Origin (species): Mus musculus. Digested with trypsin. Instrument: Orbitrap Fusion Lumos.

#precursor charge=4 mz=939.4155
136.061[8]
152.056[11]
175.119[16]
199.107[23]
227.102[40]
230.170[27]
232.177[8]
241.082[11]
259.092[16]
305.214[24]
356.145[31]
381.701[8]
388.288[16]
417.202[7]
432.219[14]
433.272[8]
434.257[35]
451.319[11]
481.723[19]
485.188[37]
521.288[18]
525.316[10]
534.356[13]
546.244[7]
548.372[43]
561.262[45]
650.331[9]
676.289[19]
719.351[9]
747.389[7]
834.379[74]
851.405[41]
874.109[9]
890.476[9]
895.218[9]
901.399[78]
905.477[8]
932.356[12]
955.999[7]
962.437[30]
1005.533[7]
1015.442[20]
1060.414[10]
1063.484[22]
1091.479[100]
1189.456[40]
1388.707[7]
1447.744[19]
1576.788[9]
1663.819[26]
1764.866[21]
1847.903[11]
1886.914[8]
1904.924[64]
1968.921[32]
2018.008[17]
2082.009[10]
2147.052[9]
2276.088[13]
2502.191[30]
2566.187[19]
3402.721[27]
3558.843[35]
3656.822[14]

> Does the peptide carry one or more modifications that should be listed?
Yep: a TMTpro tag on the N-terminus, phosphorylation on S4, oxidation on M14 and a TMTpro tag on K18.

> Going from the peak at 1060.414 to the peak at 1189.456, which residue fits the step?
The gap is 129.042, which matches glutamate (E), residue mass 129.043.

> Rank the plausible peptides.
- [TMTpro]-ESES[Phospho]DQEPEEEIGM[Oxidation]TSEK[TMTpro]NPQDEQER: very high, 99%

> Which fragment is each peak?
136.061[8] [unassigned]
152.056[11] [unassigned]
175.119[16] [y1]
199.107[23] [internal EP-CO]
227.102[40] [internal EP]
230.170[27] [unassigned]
232.177[8] [unassigned]
241.082[11] [internal EE-H2O]
259.092[16] [internal EE]
305.214[24] [intact tag]
356.145[31] [internal EPE]
381.701[8] [unassigned]
388.288[16] [unassigned]
417.202[7] [unassigned]
432.219[14] [y3]
433.272[8] [unassigned]
434.257[35] [b1]
451.319[11] [unassigned]
481.723[19] [unassigned]
485.188[37] [internal EPEE]
521.288[18] [b2]
525.316[10] [unassigned]
534.356[13] [unassigned]
546.244[7] [unassigned]
548.372[43] [unassigned]
561.262[45] [y4]
650.331[9] [b3]
676.289[19] [y5]
719.351[9] [b4-H3PO4]
747.389[7] [unassigned]
834.379[74] [b5-H3PO4]
851.405[41] [unassigned]
874.109[9] [unassigned]
890.476[9] [unassigned]
895.218[9] [unassigned]
901.399[78] [y7]
905.477[8] [unassigned]
932.356[12] [b5]
955.999[7] [unassigned]
962.437[30] [b6-H3PO4]
1005.533[7] [unassigned]
1015.442[20] [y8]
1060.414[10] [b6]
1063.484[22] [unassigned]
1091.479[100] [b7-H3PO4]
1189.456[40] [b7]
1388.707[7] [unassigned]
1447.744[19] [y9]
1576.788[9] [y10]
1663.819[26] [y11]
1764.866[21] [y12]
1847.903[11] [y13-CH4SO]
1886.914[8] [unassigned]
1904.924[64] [y14-CH4SO]
1968.921[32] [y14]
2018.008[17] [y15-CH4SO]
2082.009[10] [y15]
2147.052[9] [y16-CH4SO]
2276.088[13] [y17-CH4SO]
2502.191[30] [y19-CH4SO]
2566.187[19] [y19]
3402.721[27] [unassigned]
3558.843[35] [unassigned]
3656.822[14] [unassigned]

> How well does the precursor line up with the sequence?
Calculated m/z 939.4156 implies an error of -0.1 ppm.

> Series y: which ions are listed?
y1, y3, y4, y5, y7, y8, y9, y10, y11, y12, y14, y15 and y19.

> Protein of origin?
Isoform 3 of Ankyrin-2 (Ank2, Q8C8R3-3), residues 587 to 612.

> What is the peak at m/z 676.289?
The ion y5 accounts for m/z 676.289: the last 5 residues (DEQER), charge 1+.